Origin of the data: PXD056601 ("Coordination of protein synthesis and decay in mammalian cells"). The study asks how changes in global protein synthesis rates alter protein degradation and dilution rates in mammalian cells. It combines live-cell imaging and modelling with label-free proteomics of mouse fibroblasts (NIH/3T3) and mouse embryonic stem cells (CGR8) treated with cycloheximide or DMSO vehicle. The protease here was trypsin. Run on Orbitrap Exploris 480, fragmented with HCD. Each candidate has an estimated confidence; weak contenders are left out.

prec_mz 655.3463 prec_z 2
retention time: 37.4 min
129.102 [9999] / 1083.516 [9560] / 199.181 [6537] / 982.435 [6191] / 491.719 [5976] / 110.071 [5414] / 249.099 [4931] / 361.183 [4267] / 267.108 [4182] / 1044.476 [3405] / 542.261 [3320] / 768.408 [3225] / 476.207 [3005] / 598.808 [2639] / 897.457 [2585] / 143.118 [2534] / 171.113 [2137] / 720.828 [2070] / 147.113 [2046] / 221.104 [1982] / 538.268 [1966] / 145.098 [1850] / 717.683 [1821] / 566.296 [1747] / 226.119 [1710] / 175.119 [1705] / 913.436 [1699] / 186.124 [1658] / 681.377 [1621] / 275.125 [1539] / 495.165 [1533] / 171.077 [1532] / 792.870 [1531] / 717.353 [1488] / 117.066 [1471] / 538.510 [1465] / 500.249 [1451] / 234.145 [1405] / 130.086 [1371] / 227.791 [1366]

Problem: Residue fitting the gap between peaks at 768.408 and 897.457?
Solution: They sit 129.049 apart, and that matches glutamate (E) (residue mass 129.043).

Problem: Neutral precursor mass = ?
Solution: 1308.678 Da. Working: subtract the proton mass 1.00728 from the m/z, then multiply by 2.

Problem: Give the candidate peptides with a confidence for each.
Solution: IIGEESGSHRPK
Confidence: 99%

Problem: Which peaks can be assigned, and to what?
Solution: 129.102 is y1-H2O, 1083.516 is y10, 199.181 is a2, 110.071 is Imm-H, 542.261 is y10(2+), 768.408 is y7, 598.808 is y11(2+), 897.457 is y8, 147.113 is y1, 681.377 is y6, 130.086 is y1-NH3

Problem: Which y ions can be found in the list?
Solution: y1, y6, y7, y8, y10 and y11.

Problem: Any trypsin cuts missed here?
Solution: None present.

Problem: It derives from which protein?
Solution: Testis-expressed protein 2 (Tex2, Q6ZPJ0), residues 307 to 318.